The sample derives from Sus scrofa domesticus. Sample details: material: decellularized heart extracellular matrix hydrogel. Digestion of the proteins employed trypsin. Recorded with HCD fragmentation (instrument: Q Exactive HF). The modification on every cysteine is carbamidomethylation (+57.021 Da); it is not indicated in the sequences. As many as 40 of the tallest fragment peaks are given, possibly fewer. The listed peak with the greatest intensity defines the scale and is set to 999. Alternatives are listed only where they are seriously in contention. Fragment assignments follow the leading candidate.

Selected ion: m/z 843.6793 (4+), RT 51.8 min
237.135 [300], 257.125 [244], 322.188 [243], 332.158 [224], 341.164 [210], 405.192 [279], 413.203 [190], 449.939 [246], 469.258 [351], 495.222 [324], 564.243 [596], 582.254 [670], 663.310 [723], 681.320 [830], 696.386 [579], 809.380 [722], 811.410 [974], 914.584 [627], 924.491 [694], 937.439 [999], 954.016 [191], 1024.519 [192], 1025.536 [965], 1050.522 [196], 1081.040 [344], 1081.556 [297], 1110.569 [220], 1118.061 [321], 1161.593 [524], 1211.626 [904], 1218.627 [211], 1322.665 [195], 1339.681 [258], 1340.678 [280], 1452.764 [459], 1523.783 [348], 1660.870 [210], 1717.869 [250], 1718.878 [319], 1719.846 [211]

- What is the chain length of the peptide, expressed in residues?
  Length: 29 residues.

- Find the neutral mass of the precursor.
  Taking the proton mass 1.00728 off the m/z and then multiplying by 4 gives 3370.688 Da.

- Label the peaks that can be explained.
  322.188 [y2 +FR], 469.258 [y3 +F], 696.386 [y5 +NI], 811.410 [y6 +D], 924.491 [y7 +L], 1025.536 [y8 +T], 1211.626 [y9 +W], 1339.681 [y10 +Q], 1452.764 [y11 +L], 1523.783 [y12 +A], 1660.870 [y13 +H], 1717.869 [y14 +G], 1118.061 [y19^2], 1161.593 [y20^2 +S], 237.135 [b2 +HV], 495.222 [b4 +EE], 582.254 [b5 +S], 681.320 [b6 +V], 341.164 [b6^2], 809.380 [b7 +Q], 405.192 [b7^2], 937.439 [b8 +Q], 1050.522 [b9 +L], 1081.040 [b20^2], 1322.665 [y10-NH3], 564.243 [b5-H2O], 663.310 [b6-H2O], 332.158 [b6-H2O^2], 257.125 [internal-QQ], 1340.678 [y10 13C], 1718.878 [y14 13C]

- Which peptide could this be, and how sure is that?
  HVEESVQQLSGEAFIGHALQWTLDNIFFR (confident)

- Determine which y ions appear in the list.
  y2, y3, y5, y6, y7, y8, y9, y10, y11, y12, y13, y14, y19 and y20.